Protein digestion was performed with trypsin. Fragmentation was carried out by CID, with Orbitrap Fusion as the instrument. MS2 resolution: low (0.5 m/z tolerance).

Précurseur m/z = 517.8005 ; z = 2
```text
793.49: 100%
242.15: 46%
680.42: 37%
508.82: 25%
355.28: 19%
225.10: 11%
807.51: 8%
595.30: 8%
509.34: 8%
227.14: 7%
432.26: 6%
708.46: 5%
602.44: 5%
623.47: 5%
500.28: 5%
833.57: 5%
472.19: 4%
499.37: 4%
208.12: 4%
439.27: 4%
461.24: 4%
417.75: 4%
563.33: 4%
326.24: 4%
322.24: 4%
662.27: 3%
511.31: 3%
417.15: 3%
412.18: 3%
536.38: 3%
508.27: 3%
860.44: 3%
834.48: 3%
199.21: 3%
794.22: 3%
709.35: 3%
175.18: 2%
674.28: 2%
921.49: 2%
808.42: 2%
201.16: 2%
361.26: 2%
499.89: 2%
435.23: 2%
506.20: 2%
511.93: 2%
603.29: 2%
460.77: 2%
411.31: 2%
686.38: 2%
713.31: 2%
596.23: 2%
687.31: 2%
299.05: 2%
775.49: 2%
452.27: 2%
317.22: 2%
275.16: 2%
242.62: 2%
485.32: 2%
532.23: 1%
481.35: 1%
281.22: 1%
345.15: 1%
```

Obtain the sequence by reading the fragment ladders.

The precursor's neutral mass is 1033.586 Da, given m/z 517.8005 and charge 2+.

Stepping through the y ions from the C-terminus, beginning from water plus a proton (19.018):
y1 175.18: +156.16 = R
y2 322.24: +147.06 = F
y3 435.23: +112.99 = L/I
y4 536.38: +101.15 = T
y5 623.47: +87.09 = S
y6 680.42: +56.95 = G
y7 793.49: +113.07 = L/I
y8 921.49: +128.00 = K/Q
What remains between the final y ion and the whole peptide (MH+)? 113.10 = L/I

From the N-terminus, the b series, with one proton (1.007) as its origin:
b2 242.15: +241.14 = possibly K/Q + L/I (order not shown)
b3 355.28: +113.13 = L/I
b5 499.37: +144.09 = possibly G + S (order not shown)
b ion 860.44: +361.07 = an open gap
From the final b ion to the full peptide (MH+, water subtracted): 156.14 = R

The sequence assigned to this spectrum is LQLGSTLFR, and its computed mass is 1033.592 Da. The masses do not tell L from I or K from Q, so that choice is not read from the ladders.

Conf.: 99%
Peaks accounted for: y(1) (175.18), b(2)-NH3 (225.10), b(2) (242.15), y(2) (322.24), b(3) (355.28), y(3) (435.23), b(5) (499.37), prec-H2O++ (508.82), y(4) (536.38), y(5) (623.47), y(6) (680.42), y(7) (793.49), b(8) (860.44), y(8) (921.49)